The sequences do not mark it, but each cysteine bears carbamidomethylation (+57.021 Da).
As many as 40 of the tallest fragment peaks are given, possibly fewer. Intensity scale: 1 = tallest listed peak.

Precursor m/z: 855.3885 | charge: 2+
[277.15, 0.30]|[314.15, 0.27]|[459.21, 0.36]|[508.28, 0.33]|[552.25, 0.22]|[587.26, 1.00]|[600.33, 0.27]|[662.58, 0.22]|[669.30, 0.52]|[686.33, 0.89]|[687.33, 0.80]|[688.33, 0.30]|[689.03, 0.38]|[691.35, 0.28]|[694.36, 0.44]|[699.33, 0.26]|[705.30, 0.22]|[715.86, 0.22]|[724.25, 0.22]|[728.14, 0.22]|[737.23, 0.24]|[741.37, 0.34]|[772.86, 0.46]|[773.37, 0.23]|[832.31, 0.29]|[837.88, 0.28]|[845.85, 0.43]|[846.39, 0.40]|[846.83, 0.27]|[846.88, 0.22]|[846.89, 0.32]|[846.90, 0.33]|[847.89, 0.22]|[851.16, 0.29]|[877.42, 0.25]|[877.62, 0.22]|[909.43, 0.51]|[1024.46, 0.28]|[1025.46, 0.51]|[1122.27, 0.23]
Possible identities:
1. DNTQQVDGSASVGREF, probability 90%
PTMs: none | Calculated mass: 1708.7653 Da | Share of listed intensity explained: 43% | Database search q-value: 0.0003 | Specificity: one end was not made by the enzyme | Residues the ladder does not order: D1-Q4, G8-A10, S11-V12, G13-E15
Annotated peaks:
587.26,b5
686.33,b6
669.30,b6-NH3
909.43,y9
772.86,b15(2+)
694.36,y6
846.39,precursor-H2O(2+)
459.21,b4
508.28,y4
277.15,y2-H2O
1024.46,y10
314.15,b3-NH3
773.37,a7

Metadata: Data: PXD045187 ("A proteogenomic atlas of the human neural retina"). The sample was sourced from Homo sapiens. Conditions of this sample: material: neural retina; clinical group: healthy (no visual impairment). The proteins had been digested by chymotrypsin. Which instrument? timsTOF Pro 2. Expect fragment mass errors of up to 0.5 m/z.